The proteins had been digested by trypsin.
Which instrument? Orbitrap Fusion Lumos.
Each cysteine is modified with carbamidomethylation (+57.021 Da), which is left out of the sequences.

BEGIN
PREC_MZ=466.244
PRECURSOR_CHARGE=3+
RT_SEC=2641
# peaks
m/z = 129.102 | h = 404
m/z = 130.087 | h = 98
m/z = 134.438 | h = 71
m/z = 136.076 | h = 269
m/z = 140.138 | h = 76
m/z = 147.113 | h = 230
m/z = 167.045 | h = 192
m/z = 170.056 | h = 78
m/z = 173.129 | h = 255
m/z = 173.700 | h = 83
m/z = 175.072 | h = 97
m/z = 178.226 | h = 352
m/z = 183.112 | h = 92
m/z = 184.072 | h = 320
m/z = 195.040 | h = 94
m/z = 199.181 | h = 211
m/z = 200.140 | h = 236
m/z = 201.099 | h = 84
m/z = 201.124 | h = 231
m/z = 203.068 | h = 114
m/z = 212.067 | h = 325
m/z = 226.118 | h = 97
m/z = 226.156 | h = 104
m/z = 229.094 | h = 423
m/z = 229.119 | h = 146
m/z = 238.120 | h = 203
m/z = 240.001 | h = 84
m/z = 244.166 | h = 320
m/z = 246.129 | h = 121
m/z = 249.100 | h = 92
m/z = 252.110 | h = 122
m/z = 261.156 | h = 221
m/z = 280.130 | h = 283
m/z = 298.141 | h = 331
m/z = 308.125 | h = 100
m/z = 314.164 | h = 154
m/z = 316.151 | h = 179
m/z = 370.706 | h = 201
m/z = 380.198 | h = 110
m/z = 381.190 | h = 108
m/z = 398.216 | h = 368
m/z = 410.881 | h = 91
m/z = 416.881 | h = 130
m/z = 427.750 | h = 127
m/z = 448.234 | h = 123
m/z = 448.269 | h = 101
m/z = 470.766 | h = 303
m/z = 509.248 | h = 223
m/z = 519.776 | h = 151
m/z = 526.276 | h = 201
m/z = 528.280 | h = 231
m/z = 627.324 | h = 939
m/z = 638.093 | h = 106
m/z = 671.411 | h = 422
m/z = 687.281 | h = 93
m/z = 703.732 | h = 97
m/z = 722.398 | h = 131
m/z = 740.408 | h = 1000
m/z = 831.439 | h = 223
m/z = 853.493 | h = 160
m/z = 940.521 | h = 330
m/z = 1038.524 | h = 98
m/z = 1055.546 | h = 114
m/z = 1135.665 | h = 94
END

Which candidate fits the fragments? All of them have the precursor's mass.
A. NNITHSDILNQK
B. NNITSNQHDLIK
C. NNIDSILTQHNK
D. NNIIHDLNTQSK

Answer: C

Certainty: confident, 99%
Ion assignments: 147.113 y1 | 261.156 y2 | 398.216 y3 | 526.276 y4 | 627.324 y5 | 314.164 y5 2+ | 740.408 y6 | 370.706 y6 2+ | 853.493 y7 | 940.521 y8 | 470.766 y8 2+ | 1055.546 y9 | 528.280 y9 2+ | 229.094 b2 | 129.102 y1-H2O | 130.087 y1-NH3 | 381.190 y3-NH3 | 509.248 y4-NH3 | 722.398 y6-H2O | 1038.524 y9-NH3 | 212.067 b2-NH3 | 201.099 a2 | 173.129 int(SI-CO) | 175.072 int(DS-CO) | 183.112 int(SI-H2O) | 201.124 int(SI) | 203.068 int(DS) | 229.119 int(ID) | 252.110 int(HN) | 298.141 int(IDS-H2O) | 316.151 int(IDS)